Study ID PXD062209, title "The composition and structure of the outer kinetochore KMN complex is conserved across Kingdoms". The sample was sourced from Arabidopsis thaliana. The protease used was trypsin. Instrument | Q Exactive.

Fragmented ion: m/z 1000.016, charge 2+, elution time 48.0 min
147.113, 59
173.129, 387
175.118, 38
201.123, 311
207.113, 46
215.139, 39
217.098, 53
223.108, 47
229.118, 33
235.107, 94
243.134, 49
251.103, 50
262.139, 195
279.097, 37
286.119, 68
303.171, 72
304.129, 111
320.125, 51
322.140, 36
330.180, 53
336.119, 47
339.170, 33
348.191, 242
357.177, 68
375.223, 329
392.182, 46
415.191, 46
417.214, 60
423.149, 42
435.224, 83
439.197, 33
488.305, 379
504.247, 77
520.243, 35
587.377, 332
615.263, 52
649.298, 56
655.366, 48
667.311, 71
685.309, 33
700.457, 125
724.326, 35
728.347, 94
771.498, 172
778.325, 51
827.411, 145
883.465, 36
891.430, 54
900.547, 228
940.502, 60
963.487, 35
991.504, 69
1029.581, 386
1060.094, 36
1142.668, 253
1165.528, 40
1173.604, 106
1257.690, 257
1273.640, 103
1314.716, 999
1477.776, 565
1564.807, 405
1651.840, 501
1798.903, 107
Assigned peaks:
147.113 → y1 +K
262.139 → y2 +D
375.223 → y3 +L
488.305 → y4 +I
587.377 → y5 +V
700.457 → y6 +I
771.498 → y7 +A
900.547 → y8 +E
1029.581 → y9 +E
1142.668 → y10 +L
1257.690 → y11 +D
1314.716 → y12 +G
1477.776 → y13 +Y
1564.807 → y14 +S
1651.840 → y15 +S
1798.903 → y16 +F
201.123 → b2 +SL
348.191 → b3 +F
435.224 → b4 +S
330.180 → b3-H2O
417.214 → b4-H2O
504.247 → b5-H2O
667.311 → b6-H2O
724.326 → b7-H2O
173.129 → a2
991.504 → prec-NH3++
207.113 → internal FS-CO
215.139 → internal LE-CO
217.098 → internal FS-H2O
223.108 → internal SY-CO
229.118 → internal DL
235.107 → internal FS
243.134 → internal LE
251.103 → internal SY
304.129 → internal FSS-H2O
322.140 → internal FSS
336.119 → internal YGD
423.149 → internal SYGD
Peptide: SLFSSYGDLEEAIVILDK
Confidence: very strong, 99%
Mods: none | Bonds covered: 16 of 17 | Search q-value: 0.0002 | Source protein: UBP1-associated protein 2C (UBA2C, Q9LKA4) | Position in protein: 93-110 | Organism: Arabidopsis thaliana